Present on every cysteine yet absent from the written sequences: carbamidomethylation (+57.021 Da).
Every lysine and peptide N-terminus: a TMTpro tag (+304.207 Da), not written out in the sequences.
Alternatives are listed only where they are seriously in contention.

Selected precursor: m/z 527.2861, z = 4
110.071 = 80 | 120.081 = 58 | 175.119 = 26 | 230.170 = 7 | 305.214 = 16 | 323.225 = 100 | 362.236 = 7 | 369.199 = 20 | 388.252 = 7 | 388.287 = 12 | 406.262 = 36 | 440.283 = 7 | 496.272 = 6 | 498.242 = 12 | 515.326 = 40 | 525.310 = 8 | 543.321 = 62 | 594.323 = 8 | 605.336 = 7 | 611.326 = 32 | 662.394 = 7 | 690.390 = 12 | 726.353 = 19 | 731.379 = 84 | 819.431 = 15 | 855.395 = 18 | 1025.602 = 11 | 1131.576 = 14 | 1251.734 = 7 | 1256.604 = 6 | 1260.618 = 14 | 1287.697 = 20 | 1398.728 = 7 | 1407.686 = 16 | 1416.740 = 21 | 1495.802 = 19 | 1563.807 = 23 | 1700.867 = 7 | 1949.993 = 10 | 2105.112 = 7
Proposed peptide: THFEKEDLEGHR
Reliability: 99%
Modified residues: only the fixed ones | Calculated monoisotopic mass: 2105.1151 Da | Precursor mass error: +0.1 ppm | Share of listed intensity explained: 64% | Bond coverage: 10 of 11 | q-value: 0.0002 | Neutral mass: 2105.115 Da | Residues whose order the peaks leave open: G10-H11
Peak identities:
y1: 175.119
y3: 369.199
y4: 498.242
y5: 611.326
y6: 726.353
y7: 855.395
y8: 1287.697
y9: 1416.740
y10: 1563.807
y11: 1700.867
b1: 406.262
b2: 543.321
b3: 690.390
b4: 819.431
b5: 1251.734
b7: 1495.802
y9-H2O: 1398.728
b2-H2O: 525.310
a2: 515.326
a3: 662.394
imm H: 110.071
imm F: 120.081
whole tag: 305.214

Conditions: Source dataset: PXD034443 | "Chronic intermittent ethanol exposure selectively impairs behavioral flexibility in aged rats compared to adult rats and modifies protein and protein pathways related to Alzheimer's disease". The sample analysed here came from Rattus norvegicus. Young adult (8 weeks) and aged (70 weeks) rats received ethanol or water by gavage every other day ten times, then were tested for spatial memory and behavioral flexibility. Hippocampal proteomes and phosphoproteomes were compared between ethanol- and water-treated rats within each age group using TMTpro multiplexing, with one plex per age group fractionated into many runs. Sample conditions: material: hippocampus; time: young adult (8 weeks old at start); tmt mix: ethanol gavage and water gavage rats; fraction: 21. The protease used was trypsin. Mass spectrometer used: Q Exactive HF.